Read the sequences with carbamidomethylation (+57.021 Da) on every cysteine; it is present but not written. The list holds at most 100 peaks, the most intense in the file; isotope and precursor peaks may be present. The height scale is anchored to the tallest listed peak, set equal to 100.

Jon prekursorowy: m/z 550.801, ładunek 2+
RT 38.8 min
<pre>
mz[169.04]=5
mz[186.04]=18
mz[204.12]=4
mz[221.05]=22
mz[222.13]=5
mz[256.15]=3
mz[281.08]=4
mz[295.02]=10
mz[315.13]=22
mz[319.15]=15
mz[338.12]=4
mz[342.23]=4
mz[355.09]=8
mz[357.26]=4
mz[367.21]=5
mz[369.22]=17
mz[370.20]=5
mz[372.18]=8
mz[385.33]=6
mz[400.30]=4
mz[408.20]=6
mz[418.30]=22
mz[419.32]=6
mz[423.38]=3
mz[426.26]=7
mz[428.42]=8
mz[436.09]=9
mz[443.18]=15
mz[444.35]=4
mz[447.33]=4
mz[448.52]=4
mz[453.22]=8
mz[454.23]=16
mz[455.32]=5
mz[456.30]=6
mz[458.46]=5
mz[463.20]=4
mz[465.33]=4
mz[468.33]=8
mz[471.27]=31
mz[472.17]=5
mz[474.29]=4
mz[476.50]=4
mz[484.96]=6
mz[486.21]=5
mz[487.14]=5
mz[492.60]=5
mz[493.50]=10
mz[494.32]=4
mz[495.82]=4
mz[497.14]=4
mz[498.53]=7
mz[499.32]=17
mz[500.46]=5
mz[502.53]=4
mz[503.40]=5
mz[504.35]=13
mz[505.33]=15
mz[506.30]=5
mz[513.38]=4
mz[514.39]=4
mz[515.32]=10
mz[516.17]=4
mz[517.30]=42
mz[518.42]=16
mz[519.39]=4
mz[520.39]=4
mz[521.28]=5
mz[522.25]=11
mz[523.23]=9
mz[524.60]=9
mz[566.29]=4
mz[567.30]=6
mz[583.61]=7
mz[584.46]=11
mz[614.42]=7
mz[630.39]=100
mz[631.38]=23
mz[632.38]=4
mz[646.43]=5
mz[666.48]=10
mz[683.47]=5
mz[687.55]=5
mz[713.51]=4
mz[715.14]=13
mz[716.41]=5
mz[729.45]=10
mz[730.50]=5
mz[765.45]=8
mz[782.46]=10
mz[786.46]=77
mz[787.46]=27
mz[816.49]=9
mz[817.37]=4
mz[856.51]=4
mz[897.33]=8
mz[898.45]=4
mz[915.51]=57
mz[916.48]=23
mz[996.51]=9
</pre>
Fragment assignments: 204.12: y2 +GK | 319.15: y3 +D | 418.30: y4 +V | 517.30: y5 +V | 630.39: y6 +I | 729.45: y7 +V | 786.46: y8 +G | 915.51: y9 +E | 186.04: b2 +NA | 315.13: b3 +E | 372.18: b4 +G | 471.27: b5 +V | 584.46: b6 +I | 683.47: b7 +V | 782.46: b8 +V | 897.33: b9 +D | 400.30: y4-18 | 499.32: y5-18 | 169.04: b2-17 | 355.09: b4-17 | 453.22: b5-18 | 454.23: b5-17 | 566.29: b6-18 | 567.30: b6-17 | 765.45: b8-17 | 443.18: a5 | 419.32: y4 iso1 | 455.32: b5-17 iso1 | 472.17: b5 iso1 | 500.46: y5-18 iso1 | 518.42: y5 iso1 | 631.38: y6 iso1 | 730.50: y7 iso1 | 787.46: y8 iso1 | 916.48: y9 iso1
Candidates, best first:
  NAEGVIVVDGK [confident, 99%]
Elemental formula: C47H81N13O17
Calculated mass: 1099.5873 Da
Intensity explained: 61%
Bond coverage: 8 of 10
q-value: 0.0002
From protein: Hypoxanthine-guanine phosphoribosyltransferase (TCDM_05590, V5DEL0)
Residues: 92-102
Taxon: Trypanosoma cruzi
Measured neutral mass: 1099.587 Da

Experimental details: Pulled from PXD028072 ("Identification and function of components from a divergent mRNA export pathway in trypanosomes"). Sample organism: Trypanosoma cruzi Dm28c. Digestion: trypsin. Acquired on LTQ Orbitrap XL ETD. Fragments were measured at unit resolution, so match them within 0.5 m/z.